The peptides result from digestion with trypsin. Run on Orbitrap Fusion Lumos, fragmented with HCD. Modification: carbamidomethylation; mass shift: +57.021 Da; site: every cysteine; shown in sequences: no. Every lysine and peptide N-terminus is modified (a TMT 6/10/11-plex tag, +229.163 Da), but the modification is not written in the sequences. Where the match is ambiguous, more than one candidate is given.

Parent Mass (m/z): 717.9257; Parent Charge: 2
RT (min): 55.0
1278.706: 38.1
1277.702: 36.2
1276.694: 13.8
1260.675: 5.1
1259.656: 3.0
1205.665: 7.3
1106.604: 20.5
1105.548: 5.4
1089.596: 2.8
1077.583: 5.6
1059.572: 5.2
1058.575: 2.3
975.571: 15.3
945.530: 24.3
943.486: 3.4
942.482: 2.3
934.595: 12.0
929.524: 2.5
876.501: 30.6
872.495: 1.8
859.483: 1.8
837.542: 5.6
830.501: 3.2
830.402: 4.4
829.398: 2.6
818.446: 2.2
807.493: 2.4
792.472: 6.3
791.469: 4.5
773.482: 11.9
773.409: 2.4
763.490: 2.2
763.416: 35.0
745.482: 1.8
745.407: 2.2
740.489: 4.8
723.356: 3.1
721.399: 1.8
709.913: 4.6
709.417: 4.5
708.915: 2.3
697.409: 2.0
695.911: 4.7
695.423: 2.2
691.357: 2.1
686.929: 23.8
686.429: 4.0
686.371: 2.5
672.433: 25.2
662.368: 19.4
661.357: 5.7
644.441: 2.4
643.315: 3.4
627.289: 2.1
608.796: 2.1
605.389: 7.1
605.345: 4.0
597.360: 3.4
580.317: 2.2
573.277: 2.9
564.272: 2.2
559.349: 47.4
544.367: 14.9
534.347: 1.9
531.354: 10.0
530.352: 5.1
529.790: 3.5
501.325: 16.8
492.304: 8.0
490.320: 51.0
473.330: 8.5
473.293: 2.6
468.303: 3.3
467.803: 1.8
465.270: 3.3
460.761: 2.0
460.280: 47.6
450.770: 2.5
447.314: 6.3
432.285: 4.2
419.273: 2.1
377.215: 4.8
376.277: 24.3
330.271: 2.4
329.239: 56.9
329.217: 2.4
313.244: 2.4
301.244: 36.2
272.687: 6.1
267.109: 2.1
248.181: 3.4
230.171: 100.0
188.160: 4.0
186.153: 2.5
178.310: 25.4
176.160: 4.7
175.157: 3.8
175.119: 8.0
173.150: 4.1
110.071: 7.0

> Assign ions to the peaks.
230.171  cleaved tag
301.244  a1
329.239  b1
376.277  y1
432.285  a2
460.280  b2
473.293  y2-NH3
490.320  y2
531.354  a3
559.349  b3
605.345  y3
644.441  a4
662.368  y4
672.433  b4
708.915  parent-H2O²⁺
709.417  parent-NH3²⁺
709.913  parent-NH3²⁺+i
745.407  y5-H2O
745.482  a5
763.416  y5
773.482  b5
830.501  b6
876.501  y6
945.530  b7
975.571  y7
1059.572  b8
1106.604  y8

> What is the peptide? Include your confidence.
VMVITGDNK [very high]
Likely interfering peptide: VYLWHETTR/2 at m/z 717.39, with y1 175.119, y3 377.215, b2 492.304, b3 605.389, y5 643.315, b4 791.469, y6 829.398, y7 942.482, y8 1105.548